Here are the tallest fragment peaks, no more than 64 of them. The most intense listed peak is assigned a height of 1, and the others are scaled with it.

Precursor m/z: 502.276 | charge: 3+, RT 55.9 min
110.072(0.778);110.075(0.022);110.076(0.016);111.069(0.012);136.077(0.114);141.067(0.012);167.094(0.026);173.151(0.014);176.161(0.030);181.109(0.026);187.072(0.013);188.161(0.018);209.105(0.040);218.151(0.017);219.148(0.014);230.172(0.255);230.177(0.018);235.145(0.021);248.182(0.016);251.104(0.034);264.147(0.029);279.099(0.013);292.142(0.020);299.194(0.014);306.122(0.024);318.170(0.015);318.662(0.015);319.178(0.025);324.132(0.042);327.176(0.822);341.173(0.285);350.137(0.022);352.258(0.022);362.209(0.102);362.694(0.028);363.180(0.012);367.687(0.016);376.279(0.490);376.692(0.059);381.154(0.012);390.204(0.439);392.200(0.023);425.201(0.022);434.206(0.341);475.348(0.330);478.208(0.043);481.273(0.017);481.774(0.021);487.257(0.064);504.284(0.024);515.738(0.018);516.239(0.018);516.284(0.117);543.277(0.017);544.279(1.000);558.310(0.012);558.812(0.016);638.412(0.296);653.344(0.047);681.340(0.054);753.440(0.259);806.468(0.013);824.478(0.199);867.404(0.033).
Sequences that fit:
1. [TMT6plex]-C[Carbamidomethyl]PGHADYVK[TMT6plex] | secure, 99%
Chemical formula: C61[13C]8H107N15[15N]2O18S | Bond coverage: 8 of 8 | Observed mass: 1503.806 Da | Order not fixed by the main ion series: none
Labelled peaks:
y1	376.279
y2	475.348
y3	638.412
y4	753.440
y5	824.478
y6(2+)	481.273
y8(2+)	558.310
b1	390.204
b2	487.257
b3	544.279
b4	681.340
b4(2+)	341.173
b5(2+)	376.692
b6	867.404
b6(2+)	434.206
b7(2+)	515.738
y5-18	806.468
b5-18(2+)	367.687
b6-18(2+)	425.201
a1	362.209
a3	516.284
a4	653.344
int(HA-28)	181.109
int(AD)	187.072
int(HA)	209.105
int(DY-28)	251.104
int(DY)	279.099
int(PGH)	292.142
int(HAD)	324.132
int(ADY)	350.137
int(PGHA)	363.180
int(GHAD)	381.154
int(PGHAD)	478.208
immonium H	110.072
immonium Y	136.077
whole tag	230.172
b7(2+) isotope	516.239
y8(2+) isotope	558.812

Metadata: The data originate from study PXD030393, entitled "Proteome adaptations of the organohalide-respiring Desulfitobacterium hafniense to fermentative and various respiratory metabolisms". Sample: Desulfitobacterium hafniense DCB-2. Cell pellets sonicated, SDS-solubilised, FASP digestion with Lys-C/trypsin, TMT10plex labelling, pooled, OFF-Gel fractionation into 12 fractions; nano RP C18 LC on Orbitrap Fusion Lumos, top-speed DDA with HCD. Recorded for this sample: strain: DCB-2; material: cells; extract: OFF-Gel peptide fraction; fraction: 09. Protein cleavage by trypsin. Spectra from Orbitrap Fusion Lumos, fragmentation method HCD.